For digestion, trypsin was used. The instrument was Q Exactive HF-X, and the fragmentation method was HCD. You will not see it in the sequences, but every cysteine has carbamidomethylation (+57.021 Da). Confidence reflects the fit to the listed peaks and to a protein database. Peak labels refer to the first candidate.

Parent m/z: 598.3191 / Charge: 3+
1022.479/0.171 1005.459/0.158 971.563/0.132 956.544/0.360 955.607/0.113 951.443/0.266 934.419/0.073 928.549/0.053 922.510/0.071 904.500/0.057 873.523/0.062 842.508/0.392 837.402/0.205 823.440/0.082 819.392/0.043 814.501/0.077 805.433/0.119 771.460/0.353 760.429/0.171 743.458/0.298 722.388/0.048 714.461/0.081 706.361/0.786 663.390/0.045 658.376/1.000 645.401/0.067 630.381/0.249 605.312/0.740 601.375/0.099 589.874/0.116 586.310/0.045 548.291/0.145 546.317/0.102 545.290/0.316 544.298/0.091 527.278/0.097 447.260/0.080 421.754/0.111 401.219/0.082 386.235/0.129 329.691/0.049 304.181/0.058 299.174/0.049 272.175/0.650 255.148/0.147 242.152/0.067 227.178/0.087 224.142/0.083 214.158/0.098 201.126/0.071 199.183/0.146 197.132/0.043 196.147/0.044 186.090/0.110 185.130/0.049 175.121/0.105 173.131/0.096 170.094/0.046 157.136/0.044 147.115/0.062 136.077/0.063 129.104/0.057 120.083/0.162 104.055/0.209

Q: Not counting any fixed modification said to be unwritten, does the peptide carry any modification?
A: None.

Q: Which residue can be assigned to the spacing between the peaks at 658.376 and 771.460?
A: Delta = 113.084; match: leucine or isoleucine (L/I) (residue mass 113.084).

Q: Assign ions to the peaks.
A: 175.12 [y1]; 272.18 [y2]; 401.22 [y3]; 548.29 [y4]; 605.31 [y5]; 706.36 [y6]; 837.40 [y7]; 951.44 [y8]; 1022.48 [y9]; 304.18 [b2]; 545.29 [b5]; 658.38 [b6]; 329.69 [b6(2+)]; 771.46 [b7]; 386.24 [b7(2+)]; 421.75 [b8(2+)]; 956.54 [b9]; 544.30 [b10(2+)]; 255.15 [y2-NH3]; 819.39 [y7-H2O]; 934.42 [y8-NH3]; 1005.46 [y9-NH3]; 527.28 [b5-H2O]; 586.31 [b11-NH3(2+)]; 630.38 [a6]; 928.55 [a9]; 157.14 [int IA-CO]; 173.13 [int SI-CO]; 185.13 [int IA]; 186.09 [int AN]; 199.18 [int II-CO]; 201.13 [int SI]; 227.18 [int II]; 299.17 [int IAN]; 104.06 [immonium M]; 120.08 [immonium F]

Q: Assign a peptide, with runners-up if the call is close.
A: RFPGSIIANMTGFEPR, secure, 99%
Probable co-eluting peptide: VVTHDGITVLDVVSNVK, 3+, precursor 599.01. Ions: 147.12 [y1]; 447.26 [y4]; 645.40 [y6]; 722.39 [b7]; 760.43 [y7]; 823.44 [b8]; 922.51 [b9]